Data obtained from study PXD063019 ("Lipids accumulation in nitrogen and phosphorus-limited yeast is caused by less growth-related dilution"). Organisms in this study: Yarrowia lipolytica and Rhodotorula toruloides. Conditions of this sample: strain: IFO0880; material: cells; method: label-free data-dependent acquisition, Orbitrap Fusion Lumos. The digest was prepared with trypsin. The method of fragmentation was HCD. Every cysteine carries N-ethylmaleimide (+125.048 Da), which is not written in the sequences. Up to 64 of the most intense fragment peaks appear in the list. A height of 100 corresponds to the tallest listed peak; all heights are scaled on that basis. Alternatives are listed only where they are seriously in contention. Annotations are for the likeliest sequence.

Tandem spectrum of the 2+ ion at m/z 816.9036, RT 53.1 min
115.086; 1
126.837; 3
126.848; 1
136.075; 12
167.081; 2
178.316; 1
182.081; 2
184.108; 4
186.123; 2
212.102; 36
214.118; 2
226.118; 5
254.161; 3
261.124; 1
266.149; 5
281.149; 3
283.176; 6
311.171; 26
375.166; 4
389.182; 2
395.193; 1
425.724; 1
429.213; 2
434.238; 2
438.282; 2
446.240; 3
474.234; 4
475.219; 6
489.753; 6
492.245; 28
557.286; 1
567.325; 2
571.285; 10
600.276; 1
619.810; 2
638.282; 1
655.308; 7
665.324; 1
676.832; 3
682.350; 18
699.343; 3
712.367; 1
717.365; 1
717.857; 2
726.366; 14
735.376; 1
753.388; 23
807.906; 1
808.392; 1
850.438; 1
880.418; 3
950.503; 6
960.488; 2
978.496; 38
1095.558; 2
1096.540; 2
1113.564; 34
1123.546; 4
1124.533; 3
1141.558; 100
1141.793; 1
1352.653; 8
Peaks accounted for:
y1 182.081
y2 281.149
y3 395.193
y4 492.245
y5 655.308
y7 880.418
b2 254.161
b4 438.282
b5 567.325
b6 682.350
b7 753.388
b8 850.438
b8(2+) 425.724
b9 978.496
b9(2+) 489.753
b10 1141.558
b10(2+) 571.285
b11(2+) 619.810
b12 1352.653
b12(2+) 676.832
b13(2+) 726.366
y4-18 474.234
y4-17 475.219
y5-17 638.282
b6-17 665.324
b7-18 735.376
b9-18 960.488
b10-18 1123.546
b10-17 1124.533
b13-18(2+) 717.365
b13-17(2+) 717.857
a9 950.503
a10 1113.564
p-18(2+) 807.906
p-17(2+) 808.392
int. PN-28 184.108
int. NV-28 186.123
int. PN 212.102
int. NV 214.118
int. PQ 226.118
int. YP 261.124
int. PNV 311.171
int. YPN 375.166
int. PQY 389.182
int. PQYPN 600.276
int. PQYPNV 699.343
immonium Y 136.075
Best match: RPAIEDAPQYPNVY, firm
Elemental formula: C74H109N19O23 | Error: -1.1 ppm | Cleavages seen: 11 of 13 | Termini: one end was not made by the enzyme | Order not shown by the fragments: R1-P2, A3-I4